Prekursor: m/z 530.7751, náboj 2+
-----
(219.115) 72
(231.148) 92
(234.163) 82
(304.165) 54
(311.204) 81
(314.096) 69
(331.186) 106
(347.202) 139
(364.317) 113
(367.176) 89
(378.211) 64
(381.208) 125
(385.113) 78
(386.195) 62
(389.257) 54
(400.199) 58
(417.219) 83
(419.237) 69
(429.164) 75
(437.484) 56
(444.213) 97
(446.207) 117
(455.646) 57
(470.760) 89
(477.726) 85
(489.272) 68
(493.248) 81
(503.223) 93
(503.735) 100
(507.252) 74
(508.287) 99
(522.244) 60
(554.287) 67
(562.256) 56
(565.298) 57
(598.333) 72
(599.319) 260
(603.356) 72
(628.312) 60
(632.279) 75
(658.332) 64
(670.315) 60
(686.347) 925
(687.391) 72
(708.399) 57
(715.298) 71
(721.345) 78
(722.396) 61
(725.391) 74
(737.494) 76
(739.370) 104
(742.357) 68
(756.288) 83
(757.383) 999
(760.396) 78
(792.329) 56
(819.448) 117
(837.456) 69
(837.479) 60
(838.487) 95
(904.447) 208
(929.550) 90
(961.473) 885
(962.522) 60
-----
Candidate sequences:
* VGFASAFSFK (99%)
Modifications: none | Precursor error: -3.1 ppm | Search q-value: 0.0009 | Source protein: tRNA-2-methylthio-N(6)-dimethylallyladenosine synthase (miaB, A0A0H3C5U7) | Taxon: Caulobacter vibrioides | Observed mass: 1059.536 Da
Identified fragments:
* 304.165 = b3+
* 381.208 = y3+
* 444.213 = y8-NH3++
* 599.319 = y5+
* 686.347 = y6+
* 739.370 = y7-H2O+
* 757.383 = y7+
* 904.447 = y8+
* 961.473 = y9+

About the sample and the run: Species of origin: Caulobacter vibrioides NA1000. Periplasmic/OM extraction with Zwittergent, FASP digestion with trypsin or trypsin/Glu-C, nanoElute C18 column, timsTOF Pro PASEF, Mascot search. The sample: strain: NA1000; medium: PYE. The protease here was trypsin. The instrument in this experiment was timsTOF Pro.